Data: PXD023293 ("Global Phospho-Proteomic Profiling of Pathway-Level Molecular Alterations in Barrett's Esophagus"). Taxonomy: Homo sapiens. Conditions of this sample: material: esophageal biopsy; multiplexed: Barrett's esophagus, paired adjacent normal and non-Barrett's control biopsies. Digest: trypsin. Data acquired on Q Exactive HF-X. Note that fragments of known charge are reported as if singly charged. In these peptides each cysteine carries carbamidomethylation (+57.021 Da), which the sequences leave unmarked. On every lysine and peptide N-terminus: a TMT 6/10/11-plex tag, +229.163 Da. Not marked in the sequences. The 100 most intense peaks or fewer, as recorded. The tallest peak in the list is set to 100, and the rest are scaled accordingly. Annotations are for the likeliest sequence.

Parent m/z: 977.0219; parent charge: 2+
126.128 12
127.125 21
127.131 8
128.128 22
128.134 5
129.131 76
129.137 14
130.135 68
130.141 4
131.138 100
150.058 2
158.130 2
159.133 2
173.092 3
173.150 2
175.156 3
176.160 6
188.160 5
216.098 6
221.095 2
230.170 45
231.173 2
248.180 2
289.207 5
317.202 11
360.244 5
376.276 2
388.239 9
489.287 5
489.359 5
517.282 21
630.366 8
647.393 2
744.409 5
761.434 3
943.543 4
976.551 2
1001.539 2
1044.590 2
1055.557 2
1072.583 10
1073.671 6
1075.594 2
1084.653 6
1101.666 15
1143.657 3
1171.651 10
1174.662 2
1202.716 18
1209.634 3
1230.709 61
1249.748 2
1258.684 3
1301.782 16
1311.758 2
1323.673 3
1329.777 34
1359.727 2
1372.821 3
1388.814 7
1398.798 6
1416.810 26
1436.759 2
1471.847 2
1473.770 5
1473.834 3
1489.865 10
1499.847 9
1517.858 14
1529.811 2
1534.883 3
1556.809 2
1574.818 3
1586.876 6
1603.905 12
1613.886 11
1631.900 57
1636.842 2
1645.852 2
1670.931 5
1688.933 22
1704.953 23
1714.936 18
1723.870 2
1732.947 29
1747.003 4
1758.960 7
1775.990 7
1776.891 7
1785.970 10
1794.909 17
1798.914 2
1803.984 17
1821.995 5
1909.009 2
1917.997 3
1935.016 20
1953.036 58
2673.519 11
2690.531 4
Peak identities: y1 (150.058); y2 (221.095); y9 (1209.634); y10 (1323.673); y11 (1436.759); y13 (1636.842); b1 (317.202); b2 (388.239); b3 (517.282); b4 (630.366); b5 (744.409); b6 (1101.666); b7 (1230.709); b8 (1329.777); b9 (1416.810); b10 (1517.858); b11 (1631.900); b12 (1732.947); b13 (1803.984); b8-H2O (1311.758); b9-H2O (1398.798); b10-H2O (1499.847); b11-H2O (1613.886); b12-H2O (1714.936); b13-H2O (1785.970); a1 (289.207); a2 (360.244); a3 (489.287); a6 (1073.671); a7 (1202.716); a8 (1301.782); a9 (1388.814); a10 (1489.865); a11 (1603.905); a12 (1704.953); a13 (1775.990); precursor (1953.036); int. TA (173.092); int. TN (216.098); whole tag (230.170); reporter ion (126.128); reporter ion (127.125); reporter ion (127.131); reporter ion (128.128); reporter ion (128.134); reporter ion (129.131); reporter ion (129.137); reporter ion (130.135); reporter ion (130.141); reporter ion (131.138); whole tag M+1 (231.173)
ID: SAELNKEVSTNTAM
Confidence: 0.99
Molecular formula: C76[13C]8H143N19[15N]2O29S
Theoretical neutral mass: 1952.0290 Da
Mass error: +0.1 ppm
Explained intensity: 80%
Bond coverage: 13 of 13
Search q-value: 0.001
Measured neutral mass: 1952.029 Da
Peptide ends: one end was not made by the enzyme